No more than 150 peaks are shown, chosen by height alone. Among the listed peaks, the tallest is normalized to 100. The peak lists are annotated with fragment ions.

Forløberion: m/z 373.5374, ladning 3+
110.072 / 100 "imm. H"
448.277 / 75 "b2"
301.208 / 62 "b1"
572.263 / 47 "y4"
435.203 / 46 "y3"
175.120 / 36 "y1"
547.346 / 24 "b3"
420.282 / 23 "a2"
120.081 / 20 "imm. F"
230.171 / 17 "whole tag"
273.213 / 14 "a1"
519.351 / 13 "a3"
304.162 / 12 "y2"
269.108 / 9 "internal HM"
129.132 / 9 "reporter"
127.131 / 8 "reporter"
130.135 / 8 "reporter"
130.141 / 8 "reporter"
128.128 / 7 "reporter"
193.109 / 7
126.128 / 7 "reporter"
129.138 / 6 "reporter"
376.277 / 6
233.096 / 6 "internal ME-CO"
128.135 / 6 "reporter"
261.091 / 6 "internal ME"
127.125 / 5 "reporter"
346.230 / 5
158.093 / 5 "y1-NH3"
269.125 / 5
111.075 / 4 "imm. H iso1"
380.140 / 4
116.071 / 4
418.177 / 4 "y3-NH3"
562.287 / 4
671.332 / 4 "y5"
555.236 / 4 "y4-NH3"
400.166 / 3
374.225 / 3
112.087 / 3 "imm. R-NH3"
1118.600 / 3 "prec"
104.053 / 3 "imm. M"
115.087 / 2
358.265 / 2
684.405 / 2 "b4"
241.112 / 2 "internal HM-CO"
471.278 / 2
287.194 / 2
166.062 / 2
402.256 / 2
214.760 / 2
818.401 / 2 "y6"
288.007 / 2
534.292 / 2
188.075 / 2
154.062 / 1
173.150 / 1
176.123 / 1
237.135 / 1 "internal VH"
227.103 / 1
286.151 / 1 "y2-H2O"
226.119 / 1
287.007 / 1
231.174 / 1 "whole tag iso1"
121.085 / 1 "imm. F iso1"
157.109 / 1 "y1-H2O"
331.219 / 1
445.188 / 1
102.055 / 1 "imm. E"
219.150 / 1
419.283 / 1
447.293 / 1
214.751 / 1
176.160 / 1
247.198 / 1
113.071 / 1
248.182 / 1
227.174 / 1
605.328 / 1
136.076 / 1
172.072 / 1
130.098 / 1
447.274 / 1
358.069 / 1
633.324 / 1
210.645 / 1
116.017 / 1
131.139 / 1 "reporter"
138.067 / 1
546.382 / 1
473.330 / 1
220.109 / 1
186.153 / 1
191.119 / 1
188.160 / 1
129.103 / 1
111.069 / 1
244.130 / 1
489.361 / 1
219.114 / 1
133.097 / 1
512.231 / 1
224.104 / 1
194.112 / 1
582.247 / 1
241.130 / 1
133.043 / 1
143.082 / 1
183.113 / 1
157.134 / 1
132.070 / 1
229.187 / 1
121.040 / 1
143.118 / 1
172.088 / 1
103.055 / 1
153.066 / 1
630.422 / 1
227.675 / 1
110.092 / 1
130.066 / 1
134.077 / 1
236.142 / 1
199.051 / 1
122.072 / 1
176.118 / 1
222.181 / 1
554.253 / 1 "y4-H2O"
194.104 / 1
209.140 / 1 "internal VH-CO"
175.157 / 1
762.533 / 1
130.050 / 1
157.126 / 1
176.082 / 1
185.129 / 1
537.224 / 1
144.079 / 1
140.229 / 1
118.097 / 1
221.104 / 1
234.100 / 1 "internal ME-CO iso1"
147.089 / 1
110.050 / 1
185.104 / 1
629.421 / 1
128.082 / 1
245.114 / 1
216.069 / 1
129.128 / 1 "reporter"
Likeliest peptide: (tmt)-AFVHMER
Confidence: secure
Runners-up: nothing close
PTMs: a TMT 6/10/11-plex tag on the N-terminus
Formula: C47[13C]4H80N13[15N]O12S
Precursor error: -0.2 ppm
Intensity explained: 85%
Bond coverage: 6 of 6
Measured neutral mass: 1117.590 Da
Order not fixed by the main ion series: none

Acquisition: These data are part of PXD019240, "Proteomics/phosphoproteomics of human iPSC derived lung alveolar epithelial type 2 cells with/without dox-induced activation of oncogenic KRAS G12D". Sample: Homo sapiens. Sample details: strain: iPSC line with NKX2-1 GFP and SFTPC tdTomato reporters; material: iPSC-derived alveolar epithelial type 2 cells; genotype: doxycycline-inducible KRAS G12D in AAVS1; extract: whole proteome; tmt mix: doxycycline vs vehicle. The enzyme used for digestion was trypsin. Data acquired on Q Exactive HF-X. Where isotope peaks gave a fragment's charge, it was converted to its singly charged m/z.